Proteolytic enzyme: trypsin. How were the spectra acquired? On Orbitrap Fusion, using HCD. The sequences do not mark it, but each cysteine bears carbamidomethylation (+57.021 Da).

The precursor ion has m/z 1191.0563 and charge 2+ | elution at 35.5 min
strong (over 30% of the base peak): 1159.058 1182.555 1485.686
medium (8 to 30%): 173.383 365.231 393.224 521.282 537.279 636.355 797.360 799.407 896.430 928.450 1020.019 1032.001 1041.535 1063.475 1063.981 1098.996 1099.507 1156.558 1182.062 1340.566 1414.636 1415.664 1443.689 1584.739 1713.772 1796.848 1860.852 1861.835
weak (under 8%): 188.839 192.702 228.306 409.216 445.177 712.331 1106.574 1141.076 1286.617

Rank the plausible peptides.
IAAHQM(+15.99)EVAEEDLEYVGASFR
How sure: secure, 99%
Other contenders: none close

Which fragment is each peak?
365.231 (a4); 393.224 (b4); 409.216 (y3); 521.282 (b5); 537.279 (y5); 636.355 (y6); 797.360 (b7); 799.407 (y7); 896.430 (b8); 928.450 (y8); 1041.535 (y9); 1063.475 (y18++); 1063.981 (y18++ iso1); 1098.996 (y19++); 1099.507 (y19++ iso1); 1156.558 (y10); 1159.058 (precursor-CH4SO++); 1182.062 (precursor-H2O++); 1182.555 (precursor-NH3++); 1340.566 (b12); 1414.636 (y12); 1485.686 (y13); 1584.739 (y14); 1713.772 (y15); 1860.852 (y16)

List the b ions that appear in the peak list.
b4, b5, b7, b8 and b12.